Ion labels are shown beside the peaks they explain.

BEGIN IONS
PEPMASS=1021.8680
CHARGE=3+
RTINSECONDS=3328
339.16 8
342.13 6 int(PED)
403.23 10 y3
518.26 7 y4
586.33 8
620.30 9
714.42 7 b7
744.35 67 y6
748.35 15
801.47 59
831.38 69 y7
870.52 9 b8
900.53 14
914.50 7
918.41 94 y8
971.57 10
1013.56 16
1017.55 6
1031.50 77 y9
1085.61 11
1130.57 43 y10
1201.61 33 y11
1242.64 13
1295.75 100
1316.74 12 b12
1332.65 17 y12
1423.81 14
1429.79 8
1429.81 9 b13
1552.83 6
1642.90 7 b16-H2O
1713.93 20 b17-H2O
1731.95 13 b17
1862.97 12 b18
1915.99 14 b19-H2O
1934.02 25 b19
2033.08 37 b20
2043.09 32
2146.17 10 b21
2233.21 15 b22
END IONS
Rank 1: VGFPTLVRPSYVLSGSAMAVISSPEDIDR [probable]
PTMs: none | Molecular formula: C136H219N35O43S | Share of listed intensity explained: 65% | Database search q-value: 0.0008 | Protein match: Carbamoyl phosphate synthase arginine-specific large chain (Tb05.6E7.720, Q57U86) | Location: 1072-1100 | Order not shown by the fragments: V1-V7, P9-V12, S14-A17, P24-E25, I27-R29

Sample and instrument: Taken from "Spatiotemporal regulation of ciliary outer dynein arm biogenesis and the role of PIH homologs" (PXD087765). Sample from Trypanosoma brucei. The study examines how PIH proteins, acting as cytoplasmic assembly factors, contribute to outer dynein arm assembly in Trypanosoma brucei. Proximity labelling (BioID) of four PIH proteins was performed, and cytosolic outer dynein arm complexes were pulled down via YFP-tagged intermediate chain IC1 from wild-type and PIH1D1 RNAi-depleted cells (72 h induction) to identify interactors. YFP-IC1 captured on GFP-Trap beads (BioID2 baits on streptavidin beads); on-bead TCEP reduction, MMTS alkylation, overnight trypsin digestion, desalting; LC-MS/MS on TripleTOF 5600. Sample details: genotype: PIH1D1 RNAi knockdown. Digestion protease: trypsin. Acquisition was done on TripleTOF 5600.